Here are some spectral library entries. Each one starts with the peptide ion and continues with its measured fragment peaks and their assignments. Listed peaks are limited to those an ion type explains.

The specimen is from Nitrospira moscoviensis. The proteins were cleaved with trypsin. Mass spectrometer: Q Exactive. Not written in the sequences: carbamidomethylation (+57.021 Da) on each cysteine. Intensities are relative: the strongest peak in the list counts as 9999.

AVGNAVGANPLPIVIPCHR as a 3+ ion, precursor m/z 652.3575
-----
143.117; 1787 "a2"
158.092; 1001 "y1-NH3"
171.111; 1235 "b2"
172.071; 601 "internal GN"
175.118; 1520 "y1"
183.148; 2109 "internal PL-CO"
186.086; 624 "internal NA"
211.143; 1765 "internal PL"
212.102; 1813 "internal NP"
243.108; 1777 "internal GNA"
310.211; 1399 "internal PIV"
314.179; 423 "a4"
325.149; 563 "b4-NH3"
340.160; 565 "internal GANP"
342.176; 665 "b4"
396.185; 705 "b5-NH3"
413.212; 778 "b5"
495.257; 536 "b6-NH3"
496.276; 953 "y8 2+"
552.235; 679 "y4-NH3"
569.259; 3811 "y4"
682.343; 949 "y5"
736.362; 522 "b9-H2O"
737.356; 1753 "b9-NH3"
754.373; 1985 "b9"
781.414; 1765 "y6"
894.489; 543 "y7"
991.546; 9999 "y8"
1201.676; 695 "y10"
-----
Certainty: secure